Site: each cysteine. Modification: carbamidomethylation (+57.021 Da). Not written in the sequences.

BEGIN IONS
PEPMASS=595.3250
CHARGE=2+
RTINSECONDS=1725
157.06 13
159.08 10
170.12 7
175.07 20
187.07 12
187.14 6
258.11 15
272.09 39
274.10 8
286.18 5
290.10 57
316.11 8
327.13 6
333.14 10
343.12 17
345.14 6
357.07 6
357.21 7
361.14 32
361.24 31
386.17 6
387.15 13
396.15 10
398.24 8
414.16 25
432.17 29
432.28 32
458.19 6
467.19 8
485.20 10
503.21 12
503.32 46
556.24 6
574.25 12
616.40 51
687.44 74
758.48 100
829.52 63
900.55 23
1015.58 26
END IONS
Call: SSDAAAALAAK(+86.04)K, possible, 55% or SSDAAAALAAKK(+86.04), unlikely, 30%
Positional isomers that this scan does not fully resolve.
Neutral mass: 1188.635 Da
Peak labels for the leading candidate:
ion	m/z
y2 +K(+86.04)K	361.24
y3 +A	432.28
y4 +A	503.32
y5 +L	616.40
y6 +A	687.44
y7 +A	758.48
y8 +A	829.52
y9 +A	900.55
y10 +D	1015.58
b2 +SS	175.07
b3 +D	290.10
b4 +A	361.14
b5 +A	432.17
b6 +A	503.21
b7 +A	574.25
b2-H2O	157.06
b3-H2O	272.09
b4-H2O	343.12
b5-H2O	414.16
b6-H2O	485.20
b7-H2O	556.24
a4	333.14
int DA-CO	159.08
int DA	187.07
int DAA	258.11
int SDA	274.10
int AK(+86.04)	286.18
int SDAA	345.14
int AAK(+86.04)	357.21

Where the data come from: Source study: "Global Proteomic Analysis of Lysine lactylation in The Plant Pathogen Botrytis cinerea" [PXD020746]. Experimental condition: organism: Botrytis cinerea; strain: B05.10; material: mycelium; genotype: wild type; medium: YEPD; extract: anti-lactyllysine enriched tryptic peptides. The proteins underwent trypsin digestion. Fragmentation was carried out by HCD, with Q Exactive HF as the instrument.